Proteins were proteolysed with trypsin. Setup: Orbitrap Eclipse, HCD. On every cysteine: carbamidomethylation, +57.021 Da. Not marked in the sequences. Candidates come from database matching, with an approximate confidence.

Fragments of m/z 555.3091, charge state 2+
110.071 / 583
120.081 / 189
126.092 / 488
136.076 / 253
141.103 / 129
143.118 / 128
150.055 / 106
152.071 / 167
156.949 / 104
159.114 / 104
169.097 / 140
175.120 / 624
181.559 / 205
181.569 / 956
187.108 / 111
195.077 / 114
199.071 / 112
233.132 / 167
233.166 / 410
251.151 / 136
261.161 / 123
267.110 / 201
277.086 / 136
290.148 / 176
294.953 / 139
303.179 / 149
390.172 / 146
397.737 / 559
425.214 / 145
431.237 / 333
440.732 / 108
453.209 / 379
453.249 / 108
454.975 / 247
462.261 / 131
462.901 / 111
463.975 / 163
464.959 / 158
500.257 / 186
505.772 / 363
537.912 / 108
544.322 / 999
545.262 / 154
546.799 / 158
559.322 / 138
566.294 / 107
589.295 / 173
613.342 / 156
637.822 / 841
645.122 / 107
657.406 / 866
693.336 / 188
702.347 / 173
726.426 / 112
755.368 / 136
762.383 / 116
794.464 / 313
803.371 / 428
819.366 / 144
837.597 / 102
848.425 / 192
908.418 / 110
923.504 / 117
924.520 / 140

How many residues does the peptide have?
It contains 9 residues.

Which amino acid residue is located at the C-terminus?
Arginine [R].

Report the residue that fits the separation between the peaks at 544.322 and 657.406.
The observed gap, 113.084, agrees with the residue mass of leucine or isoleucine (L/I), 113.084.

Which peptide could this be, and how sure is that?
VSEHILQQR (confident, 99%)

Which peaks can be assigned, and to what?
Imm-H 110.07, a2 159.11, b2-H2O 169.10, y1 175.12, b2 187.11, y2 303.18, y6++ 397.74, a4 425.21, y3 431.24, b4 453.21, y7-H2O++ 453.25, y7++ 462.26, y8++ 505.77, y4 544.32, p-NH3++ 546.80, b5 566.29, y5 657.41, y6 794.46, y7 923.50

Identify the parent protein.
DNA polymerase alpha subunit B (POL12, P38121), residues 560 to 568.

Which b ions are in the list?
b2, b4 and b5.